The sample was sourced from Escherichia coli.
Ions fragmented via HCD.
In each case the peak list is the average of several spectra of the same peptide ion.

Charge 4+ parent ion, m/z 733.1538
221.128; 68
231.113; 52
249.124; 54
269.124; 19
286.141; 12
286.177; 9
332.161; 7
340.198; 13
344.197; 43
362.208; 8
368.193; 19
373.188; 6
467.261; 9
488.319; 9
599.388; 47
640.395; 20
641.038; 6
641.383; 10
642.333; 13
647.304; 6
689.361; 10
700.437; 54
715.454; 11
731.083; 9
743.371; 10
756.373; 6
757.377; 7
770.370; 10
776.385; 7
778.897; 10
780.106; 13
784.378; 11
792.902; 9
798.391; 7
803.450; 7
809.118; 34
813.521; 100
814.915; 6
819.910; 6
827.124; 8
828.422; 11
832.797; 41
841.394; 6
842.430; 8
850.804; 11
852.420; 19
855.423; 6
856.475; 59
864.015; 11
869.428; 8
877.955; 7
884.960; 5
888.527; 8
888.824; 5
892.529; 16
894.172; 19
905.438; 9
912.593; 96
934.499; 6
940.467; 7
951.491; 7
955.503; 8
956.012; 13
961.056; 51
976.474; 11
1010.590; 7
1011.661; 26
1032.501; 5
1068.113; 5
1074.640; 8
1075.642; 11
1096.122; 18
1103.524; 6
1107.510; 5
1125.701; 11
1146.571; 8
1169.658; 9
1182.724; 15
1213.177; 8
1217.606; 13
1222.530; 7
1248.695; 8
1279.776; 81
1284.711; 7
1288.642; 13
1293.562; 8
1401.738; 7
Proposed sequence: FTIAASFGNVHGVYK[Carboxymethyl]PGNVVLTPTILR (90%)
Formula: C136H213N35O37
Monoisotopic mass: 2928.5862 Da
Intensity explained: 50%
Backbone bonds with an ion: 11 of 26
Protein: Fructose-bisphosphate aldolase class 2 (fbaA, P0AB71)
Organism: Escherichia coli
Residues whose order the peaks leave open: F1-T2, A4-G8, N9-K15, P23-R27
Fragment assignments:
221.128  a2
231.113  b2-H2O
249.124  b2
269.124  int(PGN)
286.177  int(TIA)
344.197  b3-H2O
362.208  b3
368.193  int(PGNV)
467.261  int(PGNVV)
599.388  y5
640.395  y12++
642.333  b13-H2O++
700.437  y6
813.521  y7
912.593  y8
1011.661  y9
1068.113  y19++
1125.701  y10
1182.724  y11
1279.776  y12
1284.711  y24++